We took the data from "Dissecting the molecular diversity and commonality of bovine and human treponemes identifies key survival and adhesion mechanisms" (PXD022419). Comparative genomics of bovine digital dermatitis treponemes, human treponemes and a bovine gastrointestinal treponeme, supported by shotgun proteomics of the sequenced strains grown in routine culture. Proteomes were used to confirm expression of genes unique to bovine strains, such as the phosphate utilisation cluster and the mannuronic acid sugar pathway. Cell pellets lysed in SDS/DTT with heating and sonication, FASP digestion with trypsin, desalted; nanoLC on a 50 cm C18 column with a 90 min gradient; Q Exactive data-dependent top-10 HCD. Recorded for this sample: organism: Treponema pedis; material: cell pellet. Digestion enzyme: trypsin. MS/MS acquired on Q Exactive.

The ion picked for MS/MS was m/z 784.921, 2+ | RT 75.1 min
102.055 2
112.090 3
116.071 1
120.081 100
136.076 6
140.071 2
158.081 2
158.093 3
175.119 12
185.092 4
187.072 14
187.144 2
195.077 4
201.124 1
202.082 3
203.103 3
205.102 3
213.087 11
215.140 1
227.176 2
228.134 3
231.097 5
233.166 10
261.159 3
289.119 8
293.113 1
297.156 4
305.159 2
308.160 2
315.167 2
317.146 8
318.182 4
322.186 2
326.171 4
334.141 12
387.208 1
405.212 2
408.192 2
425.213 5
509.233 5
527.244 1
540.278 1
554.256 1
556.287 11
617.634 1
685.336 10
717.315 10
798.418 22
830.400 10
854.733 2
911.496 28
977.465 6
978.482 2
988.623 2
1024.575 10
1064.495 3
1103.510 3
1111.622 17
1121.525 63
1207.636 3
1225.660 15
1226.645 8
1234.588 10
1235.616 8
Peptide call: ETINSLLLESFFR, probability 99%
Modifications: none | Elemental formula: C72H113N17O22 | Explained intensity: 54% | Cleavages seen: 10 of 12 | Protein: Uncharacterized protein (TPE_1808, S5ZNU5) | Order not fixed by the main ion series: E1-T2, S10-F11
Interpreted peaks: y1 = 175.12, y2 = 322.19, y4 = 556.29, y5 = 685.34, y6 = 798.42, y7 = 911.50, y8 = 1024.58, y9 = 1111.62, y10 = 1225.66, b2 = 231.10, y1-NH3 = 158.09, y2-NH3 = 305.16, y10-H2O = 1207.64, b2-H2O = 213.09, b3-H2O = 326.17, b5-H2O = 527.24, a1 = 102.06, a2 = 203.10, internal TI-CO = 187.14, internal SL = 201.12, internal NS = 202.08, internal TI = 215.14, internal LL = 227.18, internal IN = 228.13, internal INS-H2O = 297.16, internal INS = 315.17, imm. F = 120.08
Looks chimeric with: DAFLGSFLYEYSR (2+), giving b2 = 187.07, b3 = 334.14, y3 = 425.21, y4 = 554.26, y5 = 717.32, y6 = 830.40, y9 = 1121.53